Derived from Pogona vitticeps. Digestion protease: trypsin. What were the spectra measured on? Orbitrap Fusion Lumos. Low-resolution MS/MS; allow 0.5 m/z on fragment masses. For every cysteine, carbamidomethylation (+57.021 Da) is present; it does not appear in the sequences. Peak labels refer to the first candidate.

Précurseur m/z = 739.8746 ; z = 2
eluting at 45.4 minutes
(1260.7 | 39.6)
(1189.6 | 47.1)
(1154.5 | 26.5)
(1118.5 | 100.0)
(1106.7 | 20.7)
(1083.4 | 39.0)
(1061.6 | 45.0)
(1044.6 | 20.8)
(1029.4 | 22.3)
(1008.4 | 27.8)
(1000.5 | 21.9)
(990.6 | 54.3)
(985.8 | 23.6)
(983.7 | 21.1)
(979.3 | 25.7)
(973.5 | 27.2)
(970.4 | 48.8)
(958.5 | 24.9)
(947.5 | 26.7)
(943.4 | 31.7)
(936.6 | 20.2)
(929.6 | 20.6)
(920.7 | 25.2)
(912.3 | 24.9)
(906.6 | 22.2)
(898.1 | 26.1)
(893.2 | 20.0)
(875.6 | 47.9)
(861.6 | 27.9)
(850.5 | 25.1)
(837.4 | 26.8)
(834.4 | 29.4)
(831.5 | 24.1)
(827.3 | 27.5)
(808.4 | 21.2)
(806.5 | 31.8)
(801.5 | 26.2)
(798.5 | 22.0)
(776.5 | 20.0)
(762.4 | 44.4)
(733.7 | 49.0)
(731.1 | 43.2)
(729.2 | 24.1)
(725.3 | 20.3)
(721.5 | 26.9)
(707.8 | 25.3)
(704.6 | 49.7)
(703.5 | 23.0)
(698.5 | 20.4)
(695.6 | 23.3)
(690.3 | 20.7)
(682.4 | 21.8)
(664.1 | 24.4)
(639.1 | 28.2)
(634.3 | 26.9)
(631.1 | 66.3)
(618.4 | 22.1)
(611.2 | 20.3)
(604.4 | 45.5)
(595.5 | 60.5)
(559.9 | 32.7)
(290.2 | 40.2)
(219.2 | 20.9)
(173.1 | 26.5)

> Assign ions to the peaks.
[(634.3, "y5"), (762.4, "y6 +K"), (875.6, "y7 +I"), (990.6, "y8 +D"), (1061.6, "y9 +A"), (1118.5, "y10 +G"), (559.9, "y10 2+"), (1189.6, "y11 +A"), (595.5, "y11 2+"), (1260.7, "y12 +A"), (631.1, "y12 2+"), (704.6, "y13 2+ +F"), (219.2, "b2 +AF"), (290.2, "b3 +A"), (604.4, "b7"), (1044.6, "y9-NH3"), (731.1, "prec-H2O 2+")]

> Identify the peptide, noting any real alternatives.
AFAAGADIKEMQAR (prob. 99%)

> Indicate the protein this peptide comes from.
Enoyl-CoA hydratase, mitochondrial (ECHS1, A0A6J0SIG9), residues 101 to 114.

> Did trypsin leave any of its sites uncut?
The missed-cleavage count is 1, with no cut after K9.